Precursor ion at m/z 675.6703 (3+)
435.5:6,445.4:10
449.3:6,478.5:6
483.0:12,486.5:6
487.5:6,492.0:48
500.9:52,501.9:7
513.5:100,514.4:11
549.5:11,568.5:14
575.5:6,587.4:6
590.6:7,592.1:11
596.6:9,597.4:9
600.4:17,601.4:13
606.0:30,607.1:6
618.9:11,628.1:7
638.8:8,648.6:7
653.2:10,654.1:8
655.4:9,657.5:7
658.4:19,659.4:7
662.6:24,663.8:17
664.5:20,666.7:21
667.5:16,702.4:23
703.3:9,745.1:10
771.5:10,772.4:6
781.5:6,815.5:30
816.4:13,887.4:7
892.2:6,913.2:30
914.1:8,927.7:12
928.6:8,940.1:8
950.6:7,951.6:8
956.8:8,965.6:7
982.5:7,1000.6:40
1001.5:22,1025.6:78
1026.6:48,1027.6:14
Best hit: LSAYHAQTQPLIDYYNK [highly likely, 90%]
Matched intensity: 59%
Measured neutral mass: 2023.989 Da
Fragment annotation:
ion	m/z
b9-H2O++	492.0
b9++	500.9
y8++	513.5
b10++	549.5
y4	587.4
b11++	606.0
y10++	628.1
b12++	662.6
y5	702.4
y5 M+1	703.3
b7	771.5
b7 M+1	772.4
y6	815.5
y6 M+1	816.4
y15++	913.2
b16++	940.1
b9-H2O	982.5
b9	1000.6
b9 M+1	1001.5
y8	1025.6
y8 M+1	1026.6

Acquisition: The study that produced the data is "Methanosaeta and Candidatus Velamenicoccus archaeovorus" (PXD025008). Sample details: run type: fraction series; organism: Methanosaeta and Candidatus Velamenicoccus archaeovorus (enrichment culture); material: cells; medium: methanogenic medium with limonene as carbon source; fraction: gel slice 10. Digestion: trypsin. Measured on LTQ Orbitrap Velos (CID). Low-resolution MS/MS; allow 0.5 m/z on fragment masses.